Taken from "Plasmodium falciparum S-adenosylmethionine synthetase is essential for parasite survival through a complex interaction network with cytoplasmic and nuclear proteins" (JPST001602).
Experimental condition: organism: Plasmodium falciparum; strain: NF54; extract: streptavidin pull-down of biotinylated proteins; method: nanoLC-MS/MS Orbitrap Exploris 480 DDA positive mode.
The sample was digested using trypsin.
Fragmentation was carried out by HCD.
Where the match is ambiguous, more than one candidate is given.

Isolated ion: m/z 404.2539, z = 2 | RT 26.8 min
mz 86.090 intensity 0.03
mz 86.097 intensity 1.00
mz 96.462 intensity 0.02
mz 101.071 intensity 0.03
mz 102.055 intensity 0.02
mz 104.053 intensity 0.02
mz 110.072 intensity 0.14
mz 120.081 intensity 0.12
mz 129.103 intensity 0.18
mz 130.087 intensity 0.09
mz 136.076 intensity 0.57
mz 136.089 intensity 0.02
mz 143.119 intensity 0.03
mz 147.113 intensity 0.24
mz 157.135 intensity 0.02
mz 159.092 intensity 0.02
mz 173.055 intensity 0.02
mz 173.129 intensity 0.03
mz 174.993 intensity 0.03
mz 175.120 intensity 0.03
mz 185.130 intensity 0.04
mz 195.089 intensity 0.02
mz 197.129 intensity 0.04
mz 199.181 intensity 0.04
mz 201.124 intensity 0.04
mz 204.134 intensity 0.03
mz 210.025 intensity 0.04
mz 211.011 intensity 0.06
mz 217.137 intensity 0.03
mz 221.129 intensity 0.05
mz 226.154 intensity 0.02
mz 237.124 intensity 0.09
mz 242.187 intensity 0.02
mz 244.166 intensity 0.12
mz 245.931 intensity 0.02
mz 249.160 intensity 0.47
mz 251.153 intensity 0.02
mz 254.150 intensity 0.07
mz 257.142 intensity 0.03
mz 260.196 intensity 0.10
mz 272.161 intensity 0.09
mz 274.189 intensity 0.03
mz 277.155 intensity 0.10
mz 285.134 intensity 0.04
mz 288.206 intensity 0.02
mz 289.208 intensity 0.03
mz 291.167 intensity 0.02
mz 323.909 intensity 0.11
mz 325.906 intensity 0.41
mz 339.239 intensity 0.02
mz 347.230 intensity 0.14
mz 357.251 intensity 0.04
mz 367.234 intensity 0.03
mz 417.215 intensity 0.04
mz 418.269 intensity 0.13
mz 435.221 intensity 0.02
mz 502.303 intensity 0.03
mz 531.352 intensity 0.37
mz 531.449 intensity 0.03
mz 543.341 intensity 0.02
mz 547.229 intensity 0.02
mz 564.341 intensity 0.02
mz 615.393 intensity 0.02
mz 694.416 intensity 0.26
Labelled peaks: immonium L/I = 86.097, immonium Y = 136.076, a2 = 249.160, y5 = 531.352, y6 = 694.416, y1 = 147.113, y1-18 = 129.103, y3 = 347.230, y4 = 418.269, y2 = 260.196, b2 = 277.155, y1-17 = 130.087, internal LAS = 272.161, internal LAS-18 = 254.150, y4-17^2+ = 201.124, internal LA = 185.130, y2-18 = 242.187, internal LA-28 = 157.135
Candidates, best first: {"LYLASIK": "weak, 50%", "IYIASLK": "weak, 50%"}
I/L variants: identical fragment masses.